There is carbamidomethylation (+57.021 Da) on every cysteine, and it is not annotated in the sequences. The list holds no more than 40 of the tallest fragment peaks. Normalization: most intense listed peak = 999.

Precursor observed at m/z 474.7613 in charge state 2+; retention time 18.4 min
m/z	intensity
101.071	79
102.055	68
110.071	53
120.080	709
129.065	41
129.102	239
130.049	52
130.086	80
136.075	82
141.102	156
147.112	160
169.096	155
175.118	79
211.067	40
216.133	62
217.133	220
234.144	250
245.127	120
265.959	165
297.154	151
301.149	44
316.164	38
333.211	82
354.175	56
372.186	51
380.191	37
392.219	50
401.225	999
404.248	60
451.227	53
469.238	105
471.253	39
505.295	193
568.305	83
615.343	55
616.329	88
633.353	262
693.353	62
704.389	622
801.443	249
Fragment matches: 147.112 y1, 234.144 y2, 333.211 y3, 404.248 y4, 505.295 y5, 633.353 y6, 704.389 y7, 801.443 y8, 401.225 y8++, 245.127 b2, 316.164 b3, 129.102 y1-H2O, 130.086 y1-NH3, 216.133 y2-H2O, 615.343 y6-H2O, 616.329 y6-NH3, 392.219 y8-H2O++, 217.133 a2, 141.102 internal PA-CO, 169.096 internal PA, 297.154 internal PAQ, 301.149 internal AQT, 372.186 internal AQTA, 469.238 internal PAQTA, 568.305 internal PAQTAV, 101.071 imm Q, 120.080 imm F
Interpretation: FPAQTAVSK (almost certain, 99%)
Formula: C43H69N11O13 | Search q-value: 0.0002 | Source protein: Uncharacterized protein LOC116306860 (LOC116306860, A0A6P8J081) | Position in protein: 160-168 | Observed mass: 947.508 Da | Order not fixed by the main ion series: none

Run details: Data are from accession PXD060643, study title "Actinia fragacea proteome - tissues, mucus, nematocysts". The sample derives from Actinia fragacea. Conditions of this sample: extract: SDT buffer protein extract, trypsin digest. The peptides come from proteins digested with trypsin. Data were collected on Q Exactive HF.